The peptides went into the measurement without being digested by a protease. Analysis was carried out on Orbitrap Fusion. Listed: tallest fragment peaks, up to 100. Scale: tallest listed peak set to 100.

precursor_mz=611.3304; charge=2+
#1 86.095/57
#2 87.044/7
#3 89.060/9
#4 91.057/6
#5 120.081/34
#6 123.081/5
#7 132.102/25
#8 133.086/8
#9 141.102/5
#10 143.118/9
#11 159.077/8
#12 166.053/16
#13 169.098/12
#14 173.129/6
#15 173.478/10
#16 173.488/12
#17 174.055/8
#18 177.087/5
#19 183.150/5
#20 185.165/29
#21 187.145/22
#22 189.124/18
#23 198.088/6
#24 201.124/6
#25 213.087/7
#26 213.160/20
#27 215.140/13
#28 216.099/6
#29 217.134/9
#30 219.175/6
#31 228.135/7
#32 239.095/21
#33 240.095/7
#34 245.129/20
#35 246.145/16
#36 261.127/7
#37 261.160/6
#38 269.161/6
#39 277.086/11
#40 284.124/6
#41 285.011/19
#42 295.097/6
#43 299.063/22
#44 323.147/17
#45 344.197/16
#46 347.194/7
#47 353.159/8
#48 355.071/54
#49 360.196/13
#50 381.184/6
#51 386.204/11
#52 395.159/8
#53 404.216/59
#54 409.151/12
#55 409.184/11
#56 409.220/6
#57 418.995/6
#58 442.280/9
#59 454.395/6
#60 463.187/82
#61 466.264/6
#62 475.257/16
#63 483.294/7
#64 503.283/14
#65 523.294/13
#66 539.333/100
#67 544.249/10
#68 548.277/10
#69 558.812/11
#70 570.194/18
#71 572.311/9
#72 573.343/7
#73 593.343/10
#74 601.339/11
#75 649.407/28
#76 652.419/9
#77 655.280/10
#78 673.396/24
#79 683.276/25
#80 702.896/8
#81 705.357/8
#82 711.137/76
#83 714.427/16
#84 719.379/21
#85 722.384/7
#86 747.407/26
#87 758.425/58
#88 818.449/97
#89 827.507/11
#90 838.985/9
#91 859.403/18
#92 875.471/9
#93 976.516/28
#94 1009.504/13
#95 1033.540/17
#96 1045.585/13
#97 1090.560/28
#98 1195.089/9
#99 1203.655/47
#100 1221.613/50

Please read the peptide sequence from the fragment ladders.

The precursor has m/z 611.3304 and charge 2+, which gives a neutral mass of 1220.646 Da.

y series, reading in from the C-terminus, initial value water plus a proton (19.018):
y1 132.102: +113.084 = L/I
y2 189.124: +57.022 = G
y3 246.145: +57.021 = G
y4 347.194: +101.049 = T
y5 404.216: +57.022 = G
y6 503.283: +99.067 = V
y8 747.407: +244.124 = maybe F + P, or L/I + M; order not shown
y10 1009.504: +262.097 = maybe D + F, or M + M; order not shown
Delta (MH+ - last y): 212.15 = maybe L/I + V; order not shown

Series: b; read from: N-terminus; start: a proton (1.007):
b2 213.160: +212.153 = maybe L/I + V; order not shown
b4 475.257: +262.097 = maybe D + F, or M + M; order not shown
b5 572.311: +97.054 = P
b6 719.379: +147.068 = F
b7 818.449: +99.070 = V
b8 875.471: +57.022 = G
b9 976.516: +101.045 = T
b10 1033.540: +57.024 = G
b11 1090.560: +57.020 = G
Whole peptide (MH+, less water) minus the last b ion: 113.08 = L/I

These steps get as far as <212.153><262.097>PFVGTGGL, leaving the gaps open. Each L may be isoleucine.

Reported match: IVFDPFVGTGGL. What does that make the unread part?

212.153 = IV (calculated 212.152)
262.097 = FD (calculated 262.095)
The peptide's calculated mass is 1220.644 Da.

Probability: 0.99
Fragment ions: y1+ 132.102; y2+ 189.124; y3+ 246.145; y4+ 347.194; y5+ 404.216; y6+ 503.283; y8+ 747.407; y10+ 1009.504; b2+ 213.160; b4+ 475.257; b5+ 572.311; b6+ 719.379; b7+ 818.449; b8+ 875.471; b9+ 976.516; b10+ 1033.540; b11+ 1090.560; y3-H2O+ 228.135; y5-H2O+ 386.204; a2+ 185.165; int(GTG-H2O) 198.088; int(GTG) 216.099; int(PFV) 344.197; immonium L/I 86.095; immonium F 120.081